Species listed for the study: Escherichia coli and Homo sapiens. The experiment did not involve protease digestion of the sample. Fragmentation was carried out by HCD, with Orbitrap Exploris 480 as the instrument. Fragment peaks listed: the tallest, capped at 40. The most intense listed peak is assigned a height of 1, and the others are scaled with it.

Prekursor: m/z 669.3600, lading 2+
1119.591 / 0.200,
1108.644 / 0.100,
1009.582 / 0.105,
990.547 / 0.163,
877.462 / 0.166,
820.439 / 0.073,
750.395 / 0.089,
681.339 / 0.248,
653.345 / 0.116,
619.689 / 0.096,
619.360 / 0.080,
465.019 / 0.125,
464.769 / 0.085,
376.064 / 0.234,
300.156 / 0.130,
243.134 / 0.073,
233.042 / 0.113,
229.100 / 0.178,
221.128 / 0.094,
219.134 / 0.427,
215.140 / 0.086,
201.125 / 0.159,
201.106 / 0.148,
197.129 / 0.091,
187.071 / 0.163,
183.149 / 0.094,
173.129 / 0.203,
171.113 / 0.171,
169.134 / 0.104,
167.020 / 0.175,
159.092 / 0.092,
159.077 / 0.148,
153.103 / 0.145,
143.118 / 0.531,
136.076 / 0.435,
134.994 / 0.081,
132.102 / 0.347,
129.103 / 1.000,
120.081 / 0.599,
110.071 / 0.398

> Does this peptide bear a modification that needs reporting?
None to report.

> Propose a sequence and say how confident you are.
GELLMHPVLESL
Certainty: high, 99%

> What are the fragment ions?
y2 = 219.134, imm. H = 110.071, y1 = 132.102, b6 = 681.339, b10 = 1119.591, b8 = 877.462, b2 = 187.071, b9 = 990.547, y2-H2O = 201.125, a2 = 159.077, b3 = 300.156, a6 = 653.345